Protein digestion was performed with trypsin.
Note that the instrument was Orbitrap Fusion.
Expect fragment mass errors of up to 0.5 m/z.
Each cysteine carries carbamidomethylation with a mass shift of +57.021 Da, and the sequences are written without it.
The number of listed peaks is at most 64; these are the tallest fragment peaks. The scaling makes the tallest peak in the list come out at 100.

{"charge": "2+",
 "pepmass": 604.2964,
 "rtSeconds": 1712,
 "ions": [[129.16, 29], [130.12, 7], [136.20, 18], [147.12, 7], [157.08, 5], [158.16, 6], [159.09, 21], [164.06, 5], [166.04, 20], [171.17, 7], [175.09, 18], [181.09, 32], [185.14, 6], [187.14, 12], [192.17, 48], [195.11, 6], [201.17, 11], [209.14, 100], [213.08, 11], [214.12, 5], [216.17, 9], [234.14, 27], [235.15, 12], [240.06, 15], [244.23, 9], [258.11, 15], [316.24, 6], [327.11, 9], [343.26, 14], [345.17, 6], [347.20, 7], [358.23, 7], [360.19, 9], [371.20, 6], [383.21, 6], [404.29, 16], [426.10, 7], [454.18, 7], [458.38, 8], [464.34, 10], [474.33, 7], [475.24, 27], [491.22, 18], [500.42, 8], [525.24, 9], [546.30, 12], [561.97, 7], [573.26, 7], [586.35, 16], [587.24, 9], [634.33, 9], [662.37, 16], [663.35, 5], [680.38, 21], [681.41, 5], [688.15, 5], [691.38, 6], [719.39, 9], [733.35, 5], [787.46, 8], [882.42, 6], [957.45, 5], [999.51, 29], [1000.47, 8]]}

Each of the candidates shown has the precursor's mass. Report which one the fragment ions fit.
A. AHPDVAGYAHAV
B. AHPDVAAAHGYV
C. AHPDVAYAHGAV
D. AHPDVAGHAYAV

B, sequence AHPDVAAAHGYV.

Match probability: 0.99
Annotation: 209.14 is b2 | 181.09 is a2 | 999.51 is y10 | 475.24 is y4 | 136.20 is Imm-Y | 662.37 is b7 | 546.30 is y5 | 464.34 is b10++ | 634.33 is a7 | 1000.47 is y10 isotope | 500.42 is y10++ | 787.46 is y8 | 573.26 is b6-H2O | 733.35 is b8 | 663.35 is b7 isotope